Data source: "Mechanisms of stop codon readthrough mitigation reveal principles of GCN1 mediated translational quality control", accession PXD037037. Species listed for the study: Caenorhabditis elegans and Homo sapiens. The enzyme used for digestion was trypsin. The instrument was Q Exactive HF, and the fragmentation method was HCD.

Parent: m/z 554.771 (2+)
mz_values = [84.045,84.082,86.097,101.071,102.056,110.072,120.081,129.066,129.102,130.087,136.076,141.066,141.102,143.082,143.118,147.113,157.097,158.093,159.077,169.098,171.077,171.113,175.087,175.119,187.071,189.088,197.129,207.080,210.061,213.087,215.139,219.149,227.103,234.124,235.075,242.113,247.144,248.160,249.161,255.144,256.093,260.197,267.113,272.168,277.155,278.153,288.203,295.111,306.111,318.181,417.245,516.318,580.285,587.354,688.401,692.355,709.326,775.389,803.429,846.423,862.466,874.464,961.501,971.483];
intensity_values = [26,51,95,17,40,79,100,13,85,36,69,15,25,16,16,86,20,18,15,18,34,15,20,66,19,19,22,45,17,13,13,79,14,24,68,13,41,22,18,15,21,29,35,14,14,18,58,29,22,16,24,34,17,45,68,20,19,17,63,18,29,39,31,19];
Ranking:
1) M[Oxidation]SADTAVELR (confidence 0.99)
Mods: oxidation on M1
Molecular formula: C44H77N13O18S
Calculated monoisotopic mass: 1107.5230 Da
Intensity explained: 37%
Cleavages seen: 9 of 9
Matched peaks: 86.097 immonium L/I, 235.075 b2, 688.401 y6, 175.119 y1, 803.429 y7, 288.203 y2, 207.080 a2, 587.354 y5, 102.056 immonium E, 874.464 y8, 171.077 b2-CH4SO, 516.318 y4, 961.501 y9, 84.045 immonium E-H2O, 417.245 y3, 306.111 b3, 158.093 y1-NH3, 242.113 b3-CH4SO